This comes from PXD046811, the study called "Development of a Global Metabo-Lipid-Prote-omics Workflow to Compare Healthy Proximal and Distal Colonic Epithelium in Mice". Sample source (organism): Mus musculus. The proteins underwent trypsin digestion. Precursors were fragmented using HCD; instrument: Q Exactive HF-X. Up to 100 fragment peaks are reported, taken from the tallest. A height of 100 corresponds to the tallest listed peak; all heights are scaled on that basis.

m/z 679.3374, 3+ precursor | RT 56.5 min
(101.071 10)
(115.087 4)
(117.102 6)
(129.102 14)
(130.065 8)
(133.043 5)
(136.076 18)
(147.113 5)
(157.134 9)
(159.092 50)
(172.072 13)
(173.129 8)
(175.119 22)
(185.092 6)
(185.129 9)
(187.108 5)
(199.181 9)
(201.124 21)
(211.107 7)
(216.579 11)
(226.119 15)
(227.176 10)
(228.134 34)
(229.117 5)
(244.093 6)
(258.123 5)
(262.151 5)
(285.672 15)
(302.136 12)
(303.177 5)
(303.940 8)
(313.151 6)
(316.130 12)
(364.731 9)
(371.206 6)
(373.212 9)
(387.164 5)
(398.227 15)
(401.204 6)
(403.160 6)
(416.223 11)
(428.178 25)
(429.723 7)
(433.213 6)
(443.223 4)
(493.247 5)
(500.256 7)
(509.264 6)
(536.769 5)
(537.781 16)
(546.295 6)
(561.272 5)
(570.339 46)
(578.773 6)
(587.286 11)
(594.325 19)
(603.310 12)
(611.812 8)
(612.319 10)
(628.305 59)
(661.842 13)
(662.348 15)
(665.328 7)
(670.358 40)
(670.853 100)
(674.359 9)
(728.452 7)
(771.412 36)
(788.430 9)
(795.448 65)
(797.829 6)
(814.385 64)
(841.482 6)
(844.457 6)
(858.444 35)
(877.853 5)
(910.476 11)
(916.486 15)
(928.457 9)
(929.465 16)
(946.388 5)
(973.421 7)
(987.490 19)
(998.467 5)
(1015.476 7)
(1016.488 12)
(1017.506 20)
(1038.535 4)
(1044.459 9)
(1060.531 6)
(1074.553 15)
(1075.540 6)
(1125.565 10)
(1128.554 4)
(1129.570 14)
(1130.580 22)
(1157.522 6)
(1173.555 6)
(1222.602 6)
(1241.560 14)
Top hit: RASTPDWPSQDPQPGLQR (confident, 99%)
Chemical formula: C87H134N28O29; Calculated mass: 2034.9872 Da; Error: +1.6 ppm; Protein match: Mitotic interactor and substrate of PLK1 (Misp, Q9D279); Position in protein: 344-361; Observed mass: 2034.990 Da; Termini: one end was not made by the enzyme; Residues whose order the peaks leave open: R1-T4, P5-D6, P12-Q13, P14-L16
Marked peaks: y7 (795.45) | b7 (814.39) | b6 (628.31) | immonium W (159.09) | y5 (570.34) | int PSQD (428.18) | y1 (175.12) | y5^2+ (285.67) | y7^2+ (398.23) | b11 (1241.56) | b4 (416.22) | y8 (910.48) | immonium Q (101.07) | y10 (1125.57) | y11^2+ (611.81) | int PSQ (313.15) | y2 (303.18) | b9 (998.47) | y9 (1038.54)